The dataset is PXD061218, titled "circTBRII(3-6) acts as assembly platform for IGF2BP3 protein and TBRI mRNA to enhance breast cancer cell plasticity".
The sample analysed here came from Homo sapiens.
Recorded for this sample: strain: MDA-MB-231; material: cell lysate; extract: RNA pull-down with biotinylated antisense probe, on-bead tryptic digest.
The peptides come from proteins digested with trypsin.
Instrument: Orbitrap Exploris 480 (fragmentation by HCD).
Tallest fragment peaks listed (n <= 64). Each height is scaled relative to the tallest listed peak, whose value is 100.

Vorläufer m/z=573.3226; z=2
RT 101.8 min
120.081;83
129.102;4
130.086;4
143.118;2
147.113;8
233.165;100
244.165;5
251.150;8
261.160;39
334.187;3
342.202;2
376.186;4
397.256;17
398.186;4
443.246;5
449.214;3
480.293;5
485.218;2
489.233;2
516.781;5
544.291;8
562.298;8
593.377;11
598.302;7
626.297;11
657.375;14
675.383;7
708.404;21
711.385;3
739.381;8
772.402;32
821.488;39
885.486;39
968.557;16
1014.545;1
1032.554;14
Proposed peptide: IFLDLM[+15.9949]HLK, probability 99%
Mods: oxidation on M6 | Mass error: -0.7 ppm | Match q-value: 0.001 | Taxon: Homo sapiens
Fragment annotation: immonium F at 120.081, y1-H2O at 129.102, y1-NH3 at 130.086, y1 at 147.113, a2 at 233.165, int HL at 251.150, b2 at 261.160, int LDL at 342.202, int FLD at 376.186, y3 at 397.256, int LM[+15.9949]H at 398.186, y7 2+ at 443.246, y4-CH4SO at 480.293, y8 2+ at 516.781, y4 at 544.291, y5-CH4SO at 593.377, y5 at 657.375, y6-CH4SO at 708.404, y6 at 772.402, y7-CH4SO at 821.488, y7 at 885.486, y8-CH4SO at 968.557, y8-H2O at 1014.545, y8 at 1032.554